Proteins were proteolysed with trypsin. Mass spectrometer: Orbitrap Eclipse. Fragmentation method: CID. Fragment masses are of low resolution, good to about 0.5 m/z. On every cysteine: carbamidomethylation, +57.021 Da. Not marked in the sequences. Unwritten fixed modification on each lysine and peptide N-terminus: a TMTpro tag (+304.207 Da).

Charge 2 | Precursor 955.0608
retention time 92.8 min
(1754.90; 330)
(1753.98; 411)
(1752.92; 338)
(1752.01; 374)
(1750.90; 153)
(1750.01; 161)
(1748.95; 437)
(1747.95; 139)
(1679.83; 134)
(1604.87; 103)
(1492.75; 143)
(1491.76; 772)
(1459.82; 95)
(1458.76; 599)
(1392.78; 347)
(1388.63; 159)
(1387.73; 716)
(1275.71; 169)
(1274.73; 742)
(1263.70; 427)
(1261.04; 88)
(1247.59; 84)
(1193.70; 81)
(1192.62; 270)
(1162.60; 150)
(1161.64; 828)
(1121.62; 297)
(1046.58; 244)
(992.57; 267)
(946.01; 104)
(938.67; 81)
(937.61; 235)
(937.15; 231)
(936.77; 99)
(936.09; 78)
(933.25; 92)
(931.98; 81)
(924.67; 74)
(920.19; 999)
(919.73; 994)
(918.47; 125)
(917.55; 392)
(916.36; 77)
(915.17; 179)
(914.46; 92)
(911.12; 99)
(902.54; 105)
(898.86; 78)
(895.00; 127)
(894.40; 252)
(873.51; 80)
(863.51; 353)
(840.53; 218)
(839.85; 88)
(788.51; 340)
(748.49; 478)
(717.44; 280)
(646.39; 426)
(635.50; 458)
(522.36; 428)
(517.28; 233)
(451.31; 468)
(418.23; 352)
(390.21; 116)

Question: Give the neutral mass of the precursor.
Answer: From (m/z − 1.00728) × 2 we get 1908.107 Da.

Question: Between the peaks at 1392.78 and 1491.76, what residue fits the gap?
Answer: The residue matching the gap of 98.98 is valine (V), residue mass 99.07.

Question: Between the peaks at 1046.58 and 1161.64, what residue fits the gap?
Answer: Subtraction gives 115.06, which matches the residue mass of aspartate (D) (115.03).

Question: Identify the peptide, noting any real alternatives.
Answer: {"IVEAAEEDILAK": 0.99}

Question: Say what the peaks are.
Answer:
- y1+ +K, 451.31
- y2+ +A, 522.36
- y3+ +L, 635.50
- y4+ +I, 748.49
- y5+ +D, 863.51
- y6+ +E, 992.57
- y7+ +E, 1121.62
- y8+ +A, 1192.62
- y9+ +A, 1263.70
- y10+ +E, 1392.78
- y11+ +V, 1491.76
- b1+ +I, 418.23
- b2+ +V, 517.28
- b3+ +E, 646.39
- b4+ +A, 717.44
- b5+ +A, 788.51
- b6+ +E, 917.55
- b7+ +E, 1046.58
- b8+ +D, 1161.64
- b9+ +I, 1274.73
- b10+ +L, 1387.73
- b11+ +A, 1458.76
- a1+, 390.21
- parent-H2O++, 946.01
- b6+ isotope, 918.47
- b8+ isotope, 1162.60
- y8+ isotope, 1193.70
- b9+ isotope, 1275.71
- b10+ isotope, 1388.63
- b11+ isotope, 1459.82
- y11+ isotope, 1492.75

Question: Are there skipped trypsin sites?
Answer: No missed sites.